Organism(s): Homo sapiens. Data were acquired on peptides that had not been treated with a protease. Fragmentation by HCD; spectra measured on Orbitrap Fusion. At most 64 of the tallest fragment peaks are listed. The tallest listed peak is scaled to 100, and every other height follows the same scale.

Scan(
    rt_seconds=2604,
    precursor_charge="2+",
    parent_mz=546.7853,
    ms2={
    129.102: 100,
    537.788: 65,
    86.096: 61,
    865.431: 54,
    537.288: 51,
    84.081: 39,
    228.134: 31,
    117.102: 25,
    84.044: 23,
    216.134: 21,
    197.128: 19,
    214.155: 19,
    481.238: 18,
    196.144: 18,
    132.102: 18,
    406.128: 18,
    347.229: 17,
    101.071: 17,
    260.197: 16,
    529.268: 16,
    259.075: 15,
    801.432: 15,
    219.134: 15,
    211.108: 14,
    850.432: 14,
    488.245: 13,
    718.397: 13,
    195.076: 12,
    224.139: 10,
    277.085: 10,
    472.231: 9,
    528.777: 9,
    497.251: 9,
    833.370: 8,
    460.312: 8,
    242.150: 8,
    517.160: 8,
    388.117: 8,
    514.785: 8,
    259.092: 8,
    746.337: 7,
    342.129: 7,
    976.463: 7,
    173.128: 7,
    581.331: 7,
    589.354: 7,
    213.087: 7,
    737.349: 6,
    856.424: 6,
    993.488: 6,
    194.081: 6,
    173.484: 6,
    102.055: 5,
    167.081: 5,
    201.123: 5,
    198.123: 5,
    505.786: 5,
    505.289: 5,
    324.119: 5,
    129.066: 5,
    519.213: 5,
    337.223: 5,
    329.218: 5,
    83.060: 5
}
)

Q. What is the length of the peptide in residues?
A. A total of 9 residues.

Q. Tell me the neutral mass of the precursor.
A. From (m/z − 1.00728) × 2 we get 1091.556 Da.

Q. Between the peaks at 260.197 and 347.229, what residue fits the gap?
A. The gap comes to 87.032. The residue that fits is serine (S), residue mass 87.032.

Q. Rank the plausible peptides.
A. VQM[Oxidation]EELSKL - firm

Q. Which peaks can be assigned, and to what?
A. Imm-E-H2O 84.044; Imm-K-NH3 84.081; Imm-L/I 86.096; Imm-Q 101.071; Imm-E 102.055; y1 132.102; b2-NH3 211.108; b2 228.134; y2 260.197; y3-H2O 329.218; y3 347.229; int. M[Oxidation]EE-H2O 388.117; int. M[Oxidation]EE 406.128; y4 460.312; b8-H2O^2+ 472.231; b8^2+ 481.238; y8-H2O^2+ 488.245; y8^2+ 497.251; prec-CH4SO^2+ 514.785; int. M[Oxidation]EEL 519.213; y5 589.354; y6 718.397; b6 746.337; y7-CH4SO 801.432; b7 833.370; y7 865.431; y8-NH3 976.463; y8 993.488

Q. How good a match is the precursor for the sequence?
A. Calc. m/z 546.7839, error +2.5 ppm.

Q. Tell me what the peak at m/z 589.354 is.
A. That's y5 at m/z 589.354, in other words the last 5 residues (ELSKL), charge 1+.